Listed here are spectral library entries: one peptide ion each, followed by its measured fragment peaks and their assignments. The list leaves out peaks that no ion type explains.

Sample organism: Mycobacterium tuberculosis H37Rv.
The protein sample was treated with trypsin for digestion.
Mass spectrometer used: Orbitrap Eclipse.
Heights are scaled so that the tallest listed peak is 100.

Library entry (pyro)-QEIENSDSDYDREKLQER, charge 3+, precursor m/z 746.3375
136.08|9 <immonium Y>
158.09|7 <y1-NH3>
175.12|42 <y1>
213.09|10 <a2>
215.14|13 <int(EI-CO)>
226.08|9 <int(EN-H2O)>
241.08|16 <b2>
243.13|14 <int(EI)>
244.09|9 <int(EN)>
304.16|8 <y2>
326.17|15 <a3>
354.17|14 <b3>
432.22|16 <y3>
479.78|55 <y7 2+>
545.31|15 <y4>
610.31|13 <y9-NH3 2+>
618.82|79 <y9 2+>
673.39|10 <y5>
676.34|17 <y10 2+>
710.85|13 <y11-H2O 2+>
711.34|20 <y11-NH3 2+>
719.85|93 <y11 2+>
777.37|35 <y12 2+>
802.45|15 <y6>
812.37|16 <y13-NH3 2+>
820.88|85 <y13 2+>
868.90|17 <y14-H2O 2+>
869.39|50 <y14-NH3 2+>
877.90|100 <y14 2+>
933.42|36 <y15-H2O 2+>
933.92|52 <y15-NH3 2+>
942.43|46 <y15 2+>
Estimated confidence: secure